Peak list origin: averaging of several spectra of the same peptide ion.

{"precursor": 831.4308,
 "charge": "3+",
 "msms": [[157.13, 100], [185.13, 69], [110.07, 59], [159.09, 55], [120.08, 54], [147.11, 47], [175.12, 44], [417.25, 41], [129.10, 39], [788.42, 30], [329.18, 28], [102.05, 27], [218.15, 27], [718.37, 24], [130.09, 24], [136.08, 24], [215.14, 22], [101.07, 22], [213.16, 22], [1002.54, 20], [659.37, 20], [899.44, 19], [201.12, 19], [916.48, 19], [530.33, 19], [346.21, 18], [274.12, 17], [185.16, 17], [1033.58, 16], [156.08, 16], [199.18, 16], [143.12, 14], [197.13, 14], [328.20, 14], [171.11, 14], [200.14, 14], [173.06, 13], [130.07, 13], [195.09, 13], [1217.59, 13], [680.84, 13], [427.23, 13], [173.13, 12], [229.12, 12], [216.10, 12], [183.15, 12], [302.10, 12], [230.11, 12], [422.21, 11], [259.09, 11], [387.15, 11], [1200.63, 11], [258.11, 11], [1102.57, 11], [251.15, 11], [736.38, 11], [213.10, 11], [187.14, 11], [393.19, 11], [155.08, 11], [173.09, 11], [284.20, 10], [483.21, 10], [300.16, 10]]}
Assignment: ALLTNVHGLNLEN(+0.98)WQEELAQAK
Conf.: high
Calculated mass: 2491.2707 Da
Bond coverage: 11 of 21
Taxon: Escherichia coli
Order not shown by the fragments: A1-L2, L3-N10, L11-E12, N13-W14
Annotated peaks: immonium Q 101.07, immonium E 102.05, immonium H 110.07, y1-H2O 129.10, y1-NH3 130.09, GL-CO internal 143.12, y1 147.11, a2 157.13, immonium W 159.09, GL internal 171.11, b2 185.13, LT-CO internal 187.14, HG internal 195.09, LT-H2O internal 197.13, y2-H2O 200.14, y2-NH3 201.12, LT internal 215.14, TN internal 216.10, y2 218.15, QE-CO internal 230.11, QE internal 258.11, EE internal 259.09, y3-H2O 328.20, y3-NH3 329.18, y3 346.21, QEE internal 387.15, y4 417.25, HGLN internal 422.21, y5 530.33, y6 659.37, y7 788.42, y8-NH3 899.44, y8 916.48, b10 1033.58, y10 1217.59

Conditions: The sample material stems from Escherichia coli. The experiment used HCD for fragmentation.